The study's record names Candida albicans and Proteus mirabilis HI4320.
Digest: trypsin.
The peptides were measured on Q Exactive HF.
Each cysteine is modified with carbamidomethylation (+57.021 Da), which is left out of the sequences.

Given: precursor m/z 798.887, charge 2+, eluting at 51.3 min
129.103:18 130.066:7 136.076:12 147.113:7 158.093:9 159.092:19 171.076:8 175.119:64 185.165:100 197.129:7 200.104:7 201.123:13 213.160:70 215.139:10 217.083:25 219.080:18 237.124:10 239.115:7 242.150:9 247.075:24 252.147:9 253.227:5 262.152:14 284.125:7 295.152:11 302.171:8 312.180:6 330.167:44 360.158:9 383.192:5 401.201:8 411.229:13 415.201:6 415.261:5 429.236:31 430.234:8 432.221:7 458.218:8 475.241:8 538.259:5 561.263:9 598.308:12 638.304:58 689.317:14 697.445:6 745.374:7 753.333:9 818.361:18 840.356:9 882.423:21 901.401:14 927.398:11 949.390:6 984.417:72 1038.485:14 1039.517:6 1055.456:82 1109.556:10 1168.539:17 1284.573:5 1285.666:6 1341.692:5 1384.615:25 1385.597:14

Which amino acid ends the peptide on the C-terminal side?
Arginine (R)

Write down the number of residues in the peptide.
The peptide is 14 residues long.

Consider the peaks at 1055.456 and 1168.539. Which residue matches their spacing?
The spacing comes out at 113.083. That corresponds to leucine or isoleucine (L/I), residue mass 113.084.

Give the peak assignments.
136.076	immonium Y
158.093	y1-NH3
175.119	y1
185.165	a2
197.129	int IT-H2O
213.160	b2
215.139	int IT
217.083	int TD
242.150	int IAG
295.152	y2-NH3
312.180	y2
330.167	int ITD
401.201	int TDIA
411.229	b4-H2O
429.236	b4
458.218	y3-NH3
475.241	y3
638.304	y4
753.333	y5
927.398	y7
984.417	y8
1055.456	y9
1168.539	y10
1384.615	y12

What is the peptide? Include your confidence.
{"VITDIAGSSDYYHR": 0.99}
Probably co-isolated: DMLQAGVHFGHQTR, charge 2, m/z 798.89; its peaks: b2 247.075, b3 360.158, y5 598.308, y6 745.374, y10 1109.556